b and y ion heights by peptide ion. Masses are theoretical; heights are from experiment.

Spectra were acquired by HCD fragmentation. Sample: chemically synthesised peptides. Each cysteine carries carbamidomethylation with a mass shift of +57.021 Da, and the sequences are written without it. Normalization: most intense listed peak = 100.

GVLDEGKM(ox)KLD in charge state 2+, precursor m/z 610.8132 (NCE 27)
157.097,33 "b2"
247.129,18 "y2"
270.181,19 "b3"
354.191,1 "y6++"
375.224,8 "y3"
385.208,14 "b4"
418.713,9 "y7++"
476.226,24 "y8++"
487.752,21 "b9++"
514.251,7 "b5"
522.259,8 "y4"
532.768,100 "y9++"
544.294,96 "b10++"
571.272,2 "b6"
582.302,6 "y10++"
650.354,3 "y5"
699.367,4 "b7"
707.376,17 "y6"
836.418,12 "y7"
846.403,5 "b8"
951.445,21 "y8"
974.498,10 "b9"
1064.529,11 "y9"

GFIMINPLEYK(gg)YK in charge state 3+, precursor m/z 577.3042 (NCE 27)
147.113,22 "y1"
205.097,48 "b2"
318.181,33 "b3"
449.222,13 "b4"
527.782,58 "y7++"
584.803,35 "y8++"
641.346,17 "y9++"
676.349,30 "b6"
706.866,22 "y10++"
715.377,50 "y4"
763.408,38 "y11++"
844.420,80 "y5"
957.504,13 "y6"
1054.557,100 "y7"
1168.600,40 "y8"
1281.684,11 "y9"

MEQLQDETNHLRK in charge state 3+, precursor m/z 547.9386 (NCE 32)
147.113,4 "y1"
261.090,54 "b2"
277.182,4 "y4++"
303.214,18 "y2"
334.204,3 "y5++"
384.727,11 "y6++"
389.149,30 "b3"
416.298,19 "y3"
449.249,23 "y7++"
502.233,5 "b4"
506.762,38 "y8++"
553.357,20 "y4"
570.791,53 "y9++"
627.333,100 "y10++"
667.400,18 "y5"
691.363,50 "y11++"
755.884,57 "y12++"
768.448,26 "y6"
897.490,22 "y7"
1012.517,43 "y8"
1140.576,26 "y9"
1253.660,9 "y10"

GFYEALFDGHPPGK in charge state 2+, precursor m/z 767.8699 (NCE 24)
205.097,7 "b2"
301.187,14 "y3"
368.160,14 "b3"
398.240,100 "y4"
497.203,10 "b4"
568.240,24 "b5"
584.293,10 "y11++"
592.320,17 "y6"
665.825,31 "y12++"
681.324,21 "b6"
707.347,28 "y7"
739.359,3 "y13++"
828.393,7 "b7"
854.416,62 "y8"
943.420,3 "b8"
967.500,38 "y9"
1038.537,34 "y10"
1137.500,52 "b10"
1167.579,17 "y11"
1234.553,7 "b11"